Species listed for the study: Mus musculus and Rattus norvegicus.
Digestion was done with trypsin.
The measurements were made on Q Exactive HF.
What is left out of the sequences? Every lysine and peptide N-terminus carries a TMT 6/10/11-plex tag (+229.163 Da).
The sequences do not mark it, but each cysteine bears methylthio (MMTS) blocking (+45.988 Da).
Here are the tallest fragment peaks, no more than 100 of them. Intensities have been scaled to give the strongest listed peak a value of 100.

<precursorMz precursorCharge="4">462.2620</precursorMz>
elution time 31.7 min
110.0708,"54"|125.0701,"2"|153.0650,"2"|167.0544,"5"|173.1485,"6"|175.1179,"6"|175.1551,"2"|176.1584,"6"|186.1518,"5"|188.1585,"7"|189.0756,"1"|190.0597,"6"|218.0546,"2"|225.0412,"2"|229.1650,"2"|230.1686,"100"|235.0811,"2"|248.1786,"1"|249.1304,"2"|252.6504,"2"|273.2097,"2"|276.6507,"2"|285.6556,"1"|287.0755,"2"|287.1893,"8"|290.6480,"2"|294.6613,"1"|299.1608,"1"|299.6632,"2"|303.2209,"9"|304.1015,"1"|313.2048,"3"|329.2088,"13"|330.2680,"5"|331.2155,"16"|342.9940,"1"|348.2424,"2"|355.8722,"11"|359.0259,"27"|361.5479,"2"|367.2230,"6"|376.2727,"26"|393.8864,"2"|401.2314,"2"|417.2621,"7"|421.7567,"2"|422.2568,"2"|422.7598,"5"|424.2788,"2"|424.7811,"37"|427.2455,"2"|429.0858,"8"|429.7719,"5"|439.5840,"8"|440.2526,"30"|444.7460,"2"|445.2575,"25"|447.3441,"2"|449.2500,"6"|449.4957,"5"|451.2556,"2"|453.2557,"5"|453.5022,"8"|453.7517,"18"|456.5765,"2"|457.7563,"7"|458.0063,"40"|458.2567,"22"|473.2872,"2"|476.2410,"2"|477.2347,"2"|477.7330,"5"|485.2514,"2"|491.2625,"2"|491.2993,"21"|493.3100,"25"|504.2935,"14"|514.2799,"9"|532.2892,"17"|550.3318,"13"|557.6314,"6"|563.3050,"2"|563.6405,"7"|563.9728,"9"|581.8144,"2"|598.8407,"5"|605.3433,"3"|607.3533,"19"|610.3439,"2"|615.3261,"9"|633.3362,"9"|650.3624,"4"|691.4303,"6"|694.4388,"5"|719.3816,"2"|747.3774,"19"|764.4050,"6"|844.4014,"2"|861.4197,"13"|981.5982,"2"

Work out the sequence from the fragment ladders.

Precursor record: m/z 462.2620 | charge 4+ | neutral mass 1845.019 Da.

b ladder as read from the N-terminus, with a proton (1.007) as the base:
b1 331.2155: +330.2082 = T with the terminal +229.16
b2 445.2575: +114.0420 = N
b3 532.2892: +87.0317 = S
b4 633.3362: +101.0470 = T
b5 747.3774: +114.0412 = N
b6 861.4197: +114.0423 = N
From the end of the b ladder to the whole peptide (MH+, less water): 966.60 = residues not identified by this step

Sequence with mass gaps: TNSTNN<gap 966.60>.

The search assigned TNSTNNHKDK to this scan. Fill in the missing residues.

HK(+229.16)DK(+229.16) accounts for the 966.60 gap (calc. 966.602).
The whole peptide comes to 1845.031 Da, against 1845.019 measured.

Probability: 0.99
Annotation: 110.0708 is immonium H; 230.1686 is intact tag; 303.2209 is a1; 329.2088 is y4^3; 331.2155 is b1; 367.2230 is y5^3; 376.2727 is y1; 417.2621 is a2; 424.7811 is y3^2; 427.2455 is b2-H2O; 445.2575 is b2; 457.7563 is precursor-H2O^4; 458.0063 is precursor-NH3^4; 458.2567 is precursor-NH3^4 13C; 473.2872 is y2-H2O; 491.2993 is y2; 493.3100 is y4^2; 504.2935 is a3; 514.2799 is b3-H2O; 532.2892 is b3; 550.3318 is y5^2; 598.8407 is y6-NH3^2; 605.3433 is a4; 607.3533 is y6^2; 610.3439 is int HKD; 615.3261 is b4-H2O; 633.3362 is b4; 719.3816 is a5; 747.3774 is b5; 844.4014 is b6-NH3; 861.4197 is b6